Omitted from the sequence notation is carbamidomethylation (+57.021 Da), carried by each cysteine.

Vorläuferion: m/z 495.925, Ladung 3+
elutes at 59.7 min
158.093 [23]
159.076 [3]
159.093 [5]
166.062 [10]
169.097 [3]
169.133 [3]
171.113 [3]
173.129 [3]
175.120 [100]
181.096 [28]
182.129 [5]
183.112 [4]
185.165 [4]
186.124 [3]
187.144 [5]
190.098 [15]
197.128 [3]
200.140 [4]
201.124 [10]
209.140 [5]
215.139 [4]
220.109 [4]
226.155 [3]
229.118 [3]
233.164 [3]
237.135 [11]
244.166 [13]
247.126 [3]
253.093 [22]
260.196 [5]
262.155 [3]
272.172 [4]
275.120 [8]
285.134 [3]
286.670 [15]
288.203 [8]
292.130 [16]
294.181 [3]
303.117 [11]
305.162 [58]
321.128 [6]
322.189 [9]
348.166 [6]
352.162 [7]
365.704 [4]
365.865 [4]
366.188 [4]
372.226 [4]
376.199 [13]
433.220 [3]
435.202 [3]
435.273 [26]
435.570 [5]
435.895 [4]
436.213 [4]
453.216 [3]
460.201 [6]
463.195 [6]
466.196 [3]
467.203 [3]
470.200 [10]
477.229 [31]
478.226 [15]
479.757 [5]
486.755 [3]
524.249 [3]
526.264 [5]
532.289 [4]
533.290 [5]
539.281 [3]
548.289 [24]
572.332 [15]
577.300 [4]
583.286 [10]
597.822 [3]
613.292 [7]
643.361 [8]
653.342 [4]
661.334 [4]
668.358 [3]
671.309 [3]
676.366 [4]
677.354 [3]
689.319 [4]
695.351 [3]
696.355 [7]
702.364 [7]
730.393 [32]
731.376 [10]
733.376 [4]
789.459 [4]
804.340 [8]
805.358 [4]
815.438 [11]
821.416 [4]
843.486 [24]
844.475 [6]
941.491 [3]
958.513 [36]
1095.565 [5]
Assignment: YQVHDISAHFIR, probability 0.99
Mods: none
Matched intensity: 41%
Bond coverage: 10 of 11
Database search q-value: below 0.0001
Protein: Laminin subunit gamma-1 (A0A8R2ALQ3)
Measured neutral mass: 1484.753 Da
Residues the ladder does not order: Y1-Q2
Annotated peaks: y_1-NH3+ (158.093), y_1+ (175.120), y_4++ (286.670), y_2+ (288.203), b_2+ (292.130), y_5++ (322.189), int(VHD) (352.162), y_6++ (365.704), y_9+++ (365.865), y_3+ (435.273), y_8++ (479.757), y_9-H2O++ (539.281), y_9++ (548.289), y_4+ (572.332), y_10++ (597.822), y_5+ (643.361), y_11-NH3++ (653.342), y_6+ (730.393), y_7+ (843.486), y_8-NH3+ (941.491), y_8+ (958.513), y_9+ (1095.565)

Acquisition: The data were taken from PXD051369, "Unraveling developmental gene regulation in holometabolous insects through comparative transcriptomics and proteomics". Species of origin: Bombyx mori. Sample details: material: whole animal; time: pupa, day 3 post-pupation; stage: pupa. Enzyme: trypsin. Run on Orbitrap Exploris 480, fragmented with HCD.